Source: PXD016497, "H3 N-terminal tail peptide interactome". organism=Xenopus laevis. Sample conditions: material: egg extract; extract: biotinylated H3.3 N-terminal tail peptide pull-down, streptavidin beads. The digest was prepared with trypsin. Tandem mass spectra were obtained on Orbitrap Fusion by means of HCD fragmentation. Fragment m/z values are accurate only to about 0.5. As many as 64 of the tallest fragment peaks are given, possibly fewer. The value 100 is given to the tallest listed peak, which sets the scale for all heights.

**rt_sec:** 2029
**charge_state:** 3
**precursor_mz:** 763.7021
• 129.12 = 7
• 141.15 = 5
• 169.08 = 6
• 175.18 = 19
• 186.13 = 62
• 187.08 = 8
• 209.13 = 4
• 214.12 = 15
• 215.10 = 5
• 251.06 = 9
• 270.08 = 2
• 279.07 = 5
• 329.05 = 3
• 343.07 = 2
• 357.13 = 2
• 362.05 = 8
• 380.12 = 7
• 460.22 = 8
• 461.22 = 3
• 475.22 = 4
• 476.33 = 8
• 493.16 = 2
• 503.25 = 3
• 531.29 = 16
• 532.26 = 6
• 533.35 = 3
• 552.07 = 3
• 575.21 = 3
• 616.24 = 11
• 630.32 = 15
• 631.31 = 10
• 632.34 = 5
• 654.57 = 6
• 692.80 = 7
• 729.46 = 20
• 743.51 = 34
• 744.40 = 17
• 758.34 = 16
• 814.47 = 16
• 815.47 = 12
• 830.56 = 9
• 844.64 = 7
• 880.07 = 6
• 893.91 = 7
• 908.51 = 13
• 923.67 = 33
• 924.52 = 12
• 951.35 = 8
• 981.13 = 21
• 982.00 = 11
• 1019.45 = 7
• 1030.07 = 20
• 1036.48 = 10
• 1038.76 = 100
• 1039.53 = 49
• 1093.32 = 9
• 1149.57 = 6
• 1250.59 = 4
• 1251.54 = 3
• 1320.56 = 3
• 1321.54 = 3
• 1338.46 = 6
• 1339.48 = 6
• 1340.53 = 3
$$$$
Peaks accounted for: 175.18 is y1, 460.22 is y4, 531.29 is y5, 630.32 is y6, 814.47 is y8, 476.33 is y9^2+, 844.64 is y15^2+, 923.67 is y17^2+, 616.24 is y17^3+, 981.13 is y18^2+, 1038.76 is y19^2+, 214.12 is b2, 329.05 is b3, 251.06 is b5^2+, 1251.54 is b11, 1338.46 is b12, 830.56 is b15^2+, 880.07 is b16^2+, 1320.56 is b12-18, 1321.54 is b12-17, 729.46 is b13-18^2+, 186.13 is a2, 743.51 is y7 or y13^2+, 461.22 is y4 isotope, 532.26 is y5 isotope, 1339.48 is b12 isotope
Best candidate: NVDDGTSDRQYSHALVAGIDR
How sure: 99%
Matched intensity: 59%; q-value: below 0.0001; Neutral mass: 2288.084 Da